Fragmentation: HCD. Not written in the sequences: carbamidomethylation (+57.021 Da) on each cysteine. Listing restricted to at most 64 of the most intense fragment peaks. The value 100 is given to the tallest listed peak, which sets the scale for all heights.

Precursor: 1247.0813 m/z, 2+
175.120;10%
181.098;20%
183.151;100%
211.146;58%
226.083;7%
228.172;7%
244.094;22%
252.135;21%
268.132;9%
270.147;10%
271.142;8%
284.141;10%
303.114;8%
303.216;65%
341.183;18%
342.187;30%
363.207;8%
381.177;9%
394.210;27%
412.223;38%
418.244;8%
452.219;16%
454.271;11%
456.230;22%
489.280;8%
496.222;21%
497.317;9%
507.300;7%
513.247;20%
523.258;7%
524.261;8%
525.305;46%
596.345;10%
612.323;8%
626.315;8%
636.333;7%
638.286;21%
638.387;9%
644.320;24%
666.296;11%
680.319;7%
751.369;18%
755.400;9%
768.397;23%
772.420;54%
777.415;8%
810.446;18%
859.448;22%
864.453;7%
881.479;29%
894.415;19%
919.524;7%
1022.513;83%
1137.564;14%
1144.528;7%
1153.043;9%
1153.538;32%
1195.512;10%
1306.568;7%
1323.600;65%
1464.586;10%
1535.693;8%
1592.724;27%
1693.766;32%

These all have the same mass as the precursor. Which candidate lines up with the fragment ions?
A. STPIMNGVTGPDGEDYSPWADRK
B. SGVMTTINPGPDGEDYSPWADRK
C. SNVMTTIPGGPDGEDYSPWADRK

A
Matched b and y fragment ions: 12 for A, 9 for B and 9 for C.

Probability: 99%
What each peak is: b3-H2O = 268.132; internal NGV = 271.142; internal MNG = 303.114; y2 = 303.216; internal PIM = 342.187; y3 = 418.244; internal PIMN = 456.230; y4 = 489.280; internal PIMNGV = 612.323; internal PWADR = 626.315; b6 = 644.320; y6-NH3 = 755.400; y6 = 772.420; y7 = 859.448; y8 = 1022.513; y21-NH3++ = 1144.528; y21++ = 1153.043; b12-NH3 = 1153.538; y11-NH3 = 1306.568; y11 = 1323.600; y13 = 1535.693; y14 = 1592.724; y15 = 1693.766